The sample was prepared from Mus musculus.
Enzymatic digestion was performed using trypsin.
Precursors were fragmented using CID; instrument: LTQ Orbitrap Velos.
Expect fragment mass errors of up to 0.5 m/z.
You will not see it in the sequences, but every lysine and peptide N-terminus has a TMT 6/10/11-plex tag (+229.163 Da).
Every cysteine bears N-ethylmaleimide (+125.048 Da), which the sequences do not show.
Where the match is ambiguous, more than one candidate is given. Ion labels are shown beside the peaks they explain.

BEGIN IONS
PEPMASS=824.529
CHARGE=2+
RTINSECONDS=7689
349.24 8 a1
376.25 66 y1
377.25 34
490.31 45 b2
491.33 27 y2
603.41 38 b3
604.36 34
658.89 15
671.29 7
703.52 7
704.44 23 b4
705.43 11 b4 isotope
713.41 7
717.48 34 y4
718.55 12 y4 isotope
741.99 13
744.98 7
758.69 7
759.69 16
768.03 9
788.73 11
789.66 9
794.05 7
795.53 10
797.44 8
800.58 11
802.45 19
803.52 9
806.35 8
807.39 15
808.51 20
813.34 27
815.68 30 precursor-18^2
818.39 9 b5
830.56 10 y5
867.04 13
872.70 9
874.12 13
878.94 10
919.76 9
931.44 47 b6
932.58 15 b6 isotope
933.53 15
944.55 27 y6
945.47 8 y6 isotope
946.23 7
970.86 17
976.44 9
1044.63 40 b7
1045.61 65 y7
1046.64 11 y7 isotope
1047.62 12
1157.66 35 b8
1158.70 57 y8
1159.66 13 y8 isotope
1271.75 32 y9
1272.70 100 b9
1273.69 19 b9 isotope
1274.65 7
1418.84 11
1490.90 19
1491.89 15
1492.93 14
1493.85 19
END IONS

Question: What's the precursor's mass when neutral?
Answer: Using (m/z − 1.00728) × 2, the mass is 1647.043 Da.

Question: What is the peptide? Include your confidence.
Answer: FLLTNLLLDK, probability 0.99